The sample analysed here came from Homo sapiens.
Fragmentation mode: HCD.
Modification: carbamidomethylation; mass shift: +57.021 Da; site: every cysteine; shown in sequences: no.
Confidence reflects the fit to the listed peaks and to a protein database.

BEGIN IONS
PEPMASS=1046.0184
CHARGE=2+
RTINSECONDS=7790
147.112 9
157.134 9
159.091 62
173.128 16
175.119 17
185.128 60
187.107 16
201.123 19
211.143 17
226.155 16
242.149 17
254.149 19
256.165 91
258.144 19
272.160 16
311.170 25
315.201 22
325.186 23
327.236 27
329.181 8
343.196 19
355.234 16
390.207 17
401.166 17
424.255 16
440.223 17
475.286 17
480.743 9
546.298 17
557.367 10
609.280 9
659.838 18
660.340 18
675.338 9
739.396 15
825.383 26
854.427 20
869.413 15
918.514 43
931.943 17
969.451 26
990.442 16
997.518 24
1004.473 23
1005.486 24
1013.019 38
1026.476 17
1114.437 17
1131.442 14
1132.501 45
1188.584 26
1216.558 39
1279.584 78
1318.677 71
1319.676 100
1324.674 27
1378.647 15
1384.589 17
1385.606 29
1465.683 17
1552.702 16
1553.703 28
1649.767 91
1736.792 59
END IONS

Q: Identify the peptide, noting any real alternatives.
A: IAAVSPSSVFYDDTYNTLK (confident)

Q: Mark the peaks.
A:
y1: 147.112
a2: 157.134
b2: 185.128
internal-AAV: 242.149
b3: 256.165
internal-AVS: 258.144
internal-NTL-H2O: 311.170
a4: 327.236
internal-NTL: 329.181
b4: 355.234
b5-H2O: 424.255
y4: 475.286
y6: 739.396
y14 2+: 825.383
y7: 854.427
y8: 969.451
y9: 1132.501
y10: 1279.584
y11: 1378.647
y12: 1465.683
y13: 1552.702
y13 13C: 1553.703
y14: 1649.767
y15: 1736.792

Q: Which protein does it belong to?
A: Kinesin-like protein KIF18A (KIF18A, Q8NI77), residues 329 to 347.